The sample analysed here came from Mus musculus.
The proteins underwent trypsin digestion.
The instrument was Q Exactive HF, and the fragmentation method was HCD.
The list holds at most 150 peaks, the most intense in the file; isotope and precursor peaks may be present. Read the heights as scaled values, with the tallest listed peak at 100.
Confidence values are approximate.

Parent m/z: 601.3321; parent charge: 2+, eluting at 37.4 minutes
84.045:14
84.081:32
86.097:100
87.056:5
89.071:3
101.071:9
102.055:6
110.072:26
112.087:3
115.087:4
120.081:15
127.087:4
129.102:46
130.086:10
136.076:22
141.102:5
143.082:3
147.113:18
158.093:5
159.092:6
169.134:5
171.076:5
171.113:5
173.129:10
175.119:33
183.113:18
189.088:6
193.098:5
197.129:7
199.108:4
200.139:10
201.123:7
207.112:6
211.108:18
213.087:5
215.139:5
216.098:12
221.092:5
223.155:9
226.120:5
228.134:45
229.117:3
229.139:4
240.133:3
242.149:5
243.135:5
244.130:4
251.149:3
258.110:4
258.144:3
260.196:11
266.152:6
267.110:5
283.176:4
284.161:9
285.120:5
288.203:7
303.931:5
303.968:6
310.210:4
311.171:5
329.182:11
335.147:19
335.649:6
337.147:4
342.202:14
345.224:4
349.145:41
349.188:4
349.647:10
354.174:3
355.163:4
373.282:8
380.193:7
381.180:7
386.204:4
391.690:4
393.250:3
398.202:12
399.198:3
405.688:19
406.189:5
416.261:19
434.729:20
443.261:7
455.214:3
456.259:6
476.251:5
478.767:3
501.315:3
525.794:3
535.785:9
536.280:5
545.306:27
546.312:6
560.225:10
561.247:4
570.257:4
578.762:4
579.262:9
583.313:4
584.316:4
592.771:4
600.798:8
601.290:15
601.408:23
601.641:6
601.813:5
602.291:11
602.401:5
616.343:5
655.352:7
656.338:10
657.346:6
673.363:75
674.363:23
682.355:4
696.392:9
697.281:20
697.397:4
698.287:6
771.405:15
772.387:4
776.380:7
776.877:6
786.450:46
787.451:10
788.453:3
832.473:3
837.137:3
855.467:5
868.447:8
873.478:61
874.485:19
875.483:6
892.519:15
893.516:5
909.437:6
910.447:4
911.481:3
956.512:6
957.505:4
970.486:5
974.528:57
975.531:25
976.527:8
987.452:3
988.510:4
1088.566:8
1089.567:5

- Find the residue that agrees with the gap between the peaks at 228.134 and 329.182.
  A residue mass of 101.048, that of threonine (T), matches the observed gap of 101.048.

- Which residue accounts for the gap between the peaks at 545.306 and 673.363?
  gap=128.057; residue=glutamine (Q); residue mass=128.059

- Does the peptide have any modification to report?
  No.

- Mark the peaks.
  175.119 is y(1), 288.203 is y(2), 416.261 is y(3), 545.306 is y(4), 673.363 is y(5), 786.450 is y(6), 873.478 is y(7), 974.528 is y(8), 1088.566 is y(9), 228.134 is b(2), 329.182 is b(3), 158.093 is y(1)-NH3, 655.352 is y(5)-H2O, 656.338 is y(5)-NH3, 855.467 is y(7)-H2O, 956.512 is y(8)-H2O, 478.767 is y(8)-H2O(2+), 535.785 is y(9)-H2O(2+), 536.280 is y(9)-NH3(2+), 211.108 is b(2)-NH3, 311.171 is b(3)-H2O, 398.202 is b(4)-H2O, 200.139 is a(2), 171.076 is TS-H2O internal, 173.129 is SI-CO internal, 183.113 is SI-H2O internal, 189.088 is TS internal, 201.123 is SI internal, 216.098 is NT internal, 242.149 is IQ internal, 258.110 is QE internal, 84.045 is imm E-H2O, 86.097 is imm L/I, 87.056 is imm N, 101.071 is imm Q, 102.055 is imm E, 112.087 is imm R-NH3, 229.139 is b(2) 13C, 546.312 is y(4) 13C, 657.346 is y(5)-NH3 13C, 674.363 is y(5) 13C, 787.451 is y(6) 13C, 788.453 is y(6) 13C2, 874.485 is y(7) 13C, 875.483 is y(7) 13C2, 975.531 is y(8) 13C, 976.527 is y(8) 13C2, 1089.567 is y(9) 13C

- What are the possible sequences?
  * LNTSIQEQLR (prob. 99%)

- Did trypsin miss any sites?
  The peptide contains none.

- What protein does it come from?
  Protein unc-45 homolog B (Unc45b, Q8CGY6), residues 120 to 129.

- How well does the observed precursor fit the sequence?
  From the calculated m/z, 601.3304, an error of +2.8 ppm follows.

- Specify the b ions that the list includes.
  b2 and b3.